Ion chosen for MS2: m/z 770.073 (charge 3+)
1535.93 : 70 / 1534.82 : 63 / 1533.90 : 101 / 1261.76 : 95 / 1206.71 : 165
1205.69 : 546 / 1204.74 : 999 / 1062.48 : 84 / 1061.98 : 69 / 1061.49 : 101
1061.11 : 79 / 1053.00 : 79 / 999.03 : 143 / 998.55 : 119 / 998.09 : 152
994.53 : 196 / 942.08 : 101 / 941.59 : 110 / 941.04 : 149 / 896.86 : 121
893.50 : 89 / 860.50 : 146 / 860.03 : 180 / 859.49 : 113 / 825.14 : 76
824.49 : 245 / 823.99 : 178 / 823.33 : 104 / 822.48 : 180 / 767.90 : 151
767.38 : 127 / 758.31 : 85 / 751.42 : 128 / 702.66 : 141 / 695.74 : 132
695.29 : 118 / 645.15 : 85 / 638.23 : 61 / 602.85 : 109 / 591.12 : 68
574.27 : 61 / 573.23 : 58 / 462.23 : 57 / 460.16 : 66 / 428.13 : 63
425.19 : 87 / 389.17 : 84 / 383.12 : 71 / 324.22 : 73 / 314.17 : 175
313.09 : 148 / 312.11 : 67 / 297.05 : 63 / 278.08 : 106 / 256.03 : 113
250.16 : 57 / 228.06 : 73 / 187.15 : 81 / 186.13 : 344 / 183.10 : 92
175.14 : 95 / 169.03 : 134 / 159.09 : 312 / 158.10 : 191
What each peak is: [(175.14, "y1"), (425.19, "y3"), (638.23, "y5"), (751.42, "y6"), (822.48, "y7"), (893.50, "y8"), (994.53, "y9"), (1204.74, "y11"), (602.85, "y11++"), (695.74, "y12++"), (1533.90, "y14"), (767.90, "y14++"), (823.99, "y15++"), (859.49, "y16++"), (941.04, "y17++"), (998.09, "y18++"), (186.13, "b2"), (314.17, "b3"), (428.13, "b4"), (1053.00, "y19-H2O++"), (169.03, "b2-NH3"), (297.05, "b3-NH3"), (573.23, "b5-H2O"), (574.27, "b5-NH3"), (158.10, "a2 or y1-NH3"), (758.31, "b7-NH3 or y14-H2O++"), (823.33, "y7 isotope"), (1205.69, "y11 isotope"), (1534.82, "y14 isotope")]
Call: NAQNYAIGSK(cam)PLTAALNVYSR
Probability: 90%
Competing matches: none
Cleavages seen: 15 of 20 | Neutral mass: 2307.197 Da | Order not fixed by the main ion series: N1-A2, G8-S9, P11-L12, N17-V18, Y19-S20

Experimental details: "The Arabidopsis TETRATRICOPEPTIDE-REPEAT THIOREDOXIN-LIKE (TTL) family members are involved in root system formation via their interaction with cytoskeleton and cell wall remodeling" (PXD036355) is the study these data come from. This one is from Arabidopsis thaliana. Sample details: material: seedlings (2-week-old); extract: anti-GFP immunoprecipitate. Protease: trypsin. MS used: Orbitrap Fusion. MS2 resolution: low (0.5 m/z tolerance).